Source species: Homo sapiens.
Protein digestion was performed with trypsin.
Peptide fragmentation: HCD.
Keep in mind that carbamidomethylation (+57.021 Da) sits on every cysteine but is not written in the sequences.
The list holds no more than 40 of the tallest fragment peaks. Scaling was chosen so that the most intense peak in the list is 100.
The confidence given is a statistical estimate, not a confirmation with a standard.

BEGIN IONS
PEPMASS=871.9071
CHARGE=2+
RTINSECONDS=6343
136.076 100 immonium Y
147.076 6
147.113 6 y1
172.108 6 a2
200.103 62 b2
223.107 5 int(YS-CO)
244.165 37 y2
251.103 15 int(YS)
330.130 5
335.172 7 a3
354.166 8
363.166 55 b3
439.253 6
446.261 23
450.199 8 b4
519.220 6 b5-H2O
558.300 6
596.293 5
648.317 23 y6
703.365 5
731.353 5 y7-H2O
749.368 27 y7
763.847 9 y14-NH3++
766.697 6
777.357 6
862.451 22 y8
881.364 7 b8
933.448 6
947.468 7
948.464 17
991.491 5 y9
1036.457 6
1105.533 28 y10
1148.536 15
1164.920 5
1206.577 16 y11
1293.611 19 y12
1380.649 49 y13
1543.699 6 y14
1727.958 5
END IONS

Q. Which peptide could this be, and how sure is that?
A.
  (+43.01)-GVYSSTNELTTDSTPK: 99%

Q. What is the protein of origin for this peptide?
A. NEDD4-binding protein 1 (N4BP1, O75113), residues 413 to 428.

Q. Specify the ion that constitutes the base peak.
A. What appears at m/z 136.076 is immonium Y, namely the immonium ion of tyrosine.

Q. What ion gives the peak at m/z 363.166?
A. m/z 363.166: b3, the first 3 residues (GVY), charge 1+.